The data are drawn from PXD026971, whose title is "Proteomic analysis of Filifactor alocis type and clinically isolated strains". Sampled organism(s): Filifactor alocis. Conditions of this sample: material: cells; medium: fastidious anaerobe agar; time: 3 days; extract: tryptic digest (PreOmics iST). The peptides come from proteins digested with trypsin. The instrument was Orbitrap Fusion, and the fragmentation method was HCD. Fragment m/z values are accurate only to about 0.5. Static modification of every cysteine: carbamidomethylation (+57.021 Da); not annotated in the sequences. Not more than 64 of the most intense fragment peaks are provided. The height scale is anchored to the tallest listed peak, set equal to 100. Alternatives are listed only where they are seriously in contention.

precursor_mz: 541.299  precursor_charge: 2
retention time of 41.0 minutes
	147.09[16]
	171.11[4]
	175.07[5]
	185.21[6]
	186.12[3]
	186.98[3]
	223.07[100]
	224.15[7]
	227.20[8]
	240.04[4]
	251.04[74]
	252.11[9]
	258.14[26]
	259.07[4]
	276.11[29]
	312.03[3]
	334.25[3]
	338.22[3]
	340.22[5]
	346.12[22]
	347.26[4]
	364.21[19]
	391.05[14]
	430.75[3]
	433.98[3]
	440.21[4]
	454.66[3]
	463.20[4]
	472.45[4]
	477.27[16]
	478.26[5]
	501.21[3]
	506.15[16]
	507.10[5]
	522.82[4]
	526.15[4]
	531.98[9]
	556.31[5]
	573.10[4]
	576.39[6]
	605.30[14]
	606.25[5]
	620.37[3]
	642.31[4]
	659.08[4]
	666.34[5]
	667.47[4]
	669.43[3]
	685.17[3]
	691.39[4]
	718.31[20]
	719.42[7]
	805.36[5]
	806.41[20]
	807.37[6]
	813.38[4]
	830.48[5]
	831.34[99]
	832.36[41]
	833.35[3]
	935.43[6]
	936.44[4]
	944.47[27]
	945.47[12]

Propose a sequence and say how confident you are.
HILIVDDEK, very strong, 99%

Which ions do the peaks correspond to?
{"y1": 147.09, "a2": 223.07, "b2": 251.04, "y2-H2O": 258.14, "y2": 276.11, "b3-H2O or b6 2+": 346.12, "b3": 364.21, "y3": 391.05, "b4": 477.27, "b4 13C": 478.26, "y4": 506.15, "y4 13C": 507.10, "b5": 576.39, "y5": 605.30, "y5 13C": 606.25, "b6": 691.39, "y6": 718.31, "y6 13C": 719.42, "b7": 806.41, "b7 13C": 807.37, "y7-H2O": 813.38, "y7": 831.34, "y7 13C": 832.36, "b8": 935.43, "b8 13C": 936.44, "y8": 944.47, "y8 13C": 945.47}

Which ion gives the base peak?
That's a2 at m/z 223.07, in other words the first 2 residues (HI), charge 1+, minus CO.